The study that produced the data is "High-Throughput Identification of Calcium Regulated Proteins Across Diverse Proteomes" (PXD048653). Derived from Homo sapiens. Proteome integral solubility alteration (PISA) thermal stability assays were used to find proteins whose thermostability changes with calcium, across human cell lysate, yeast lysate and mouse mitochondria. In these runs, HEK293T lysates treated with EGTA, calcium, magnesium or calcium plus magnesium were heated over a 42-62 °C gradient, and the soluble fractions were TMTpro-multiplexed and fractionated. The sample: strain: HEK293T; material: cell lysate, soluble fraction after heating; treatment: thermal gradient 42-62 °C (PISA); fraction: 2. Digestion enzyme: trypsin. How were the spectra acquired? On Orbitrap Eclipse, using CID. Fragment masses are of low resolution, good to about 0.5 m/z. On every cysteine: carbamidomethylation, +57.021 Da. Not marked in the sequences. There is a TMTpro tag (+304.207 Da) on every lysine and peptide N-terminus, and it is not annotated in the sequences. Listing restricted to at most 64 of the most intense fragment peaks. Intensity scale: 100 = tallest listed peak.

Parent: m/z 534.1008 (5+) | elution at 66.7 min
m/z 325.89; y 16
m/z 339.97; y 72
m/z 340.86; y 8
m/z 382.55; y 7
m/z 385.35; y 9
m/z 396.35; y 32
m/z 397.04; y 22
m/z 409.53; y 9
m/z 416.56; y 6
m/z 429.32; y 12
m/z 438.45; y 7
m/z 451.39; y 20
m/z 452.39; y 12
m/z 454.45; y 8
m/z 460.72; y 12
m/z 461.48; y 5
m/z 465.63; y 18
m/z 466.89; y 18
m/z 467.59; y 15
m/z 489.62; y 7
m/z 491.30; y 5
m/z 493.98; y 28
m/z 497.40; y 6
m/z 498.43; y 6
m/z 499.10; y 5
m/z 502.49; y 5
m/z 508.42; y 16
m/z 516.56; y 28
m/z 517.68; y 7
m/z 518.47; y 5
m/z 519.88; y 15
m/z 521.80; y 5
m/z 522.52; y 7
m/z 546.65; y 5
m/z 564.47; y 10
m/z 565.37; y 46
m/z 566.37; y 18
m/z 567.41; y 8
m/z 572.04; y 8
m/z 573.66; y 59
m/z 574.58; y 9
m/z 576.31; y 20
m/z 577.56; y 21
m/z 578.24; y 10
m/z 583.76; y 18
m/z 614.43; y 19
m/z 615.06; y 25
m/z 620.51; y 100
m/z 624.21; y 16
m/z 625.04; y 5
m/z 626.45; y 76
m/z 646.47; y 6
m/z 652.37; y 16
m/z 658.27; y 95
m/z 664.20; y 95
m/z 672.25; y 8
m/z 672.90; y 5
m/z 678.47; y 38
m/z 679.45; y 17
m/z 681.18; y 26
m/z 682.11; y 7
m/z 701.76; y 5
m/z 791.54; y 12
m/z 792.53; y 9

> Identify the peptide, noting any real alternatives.
M(ox)ILIQDGSQNTNVDKPLR (secure, 99%)

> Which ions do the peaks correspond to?
y3 385.35
y6^2 516.56
b2 565.37
b2+i 566.37
y7^2 573.66
b3 678.47
b3+i 679.45
y9^2 681.18
b4 791.54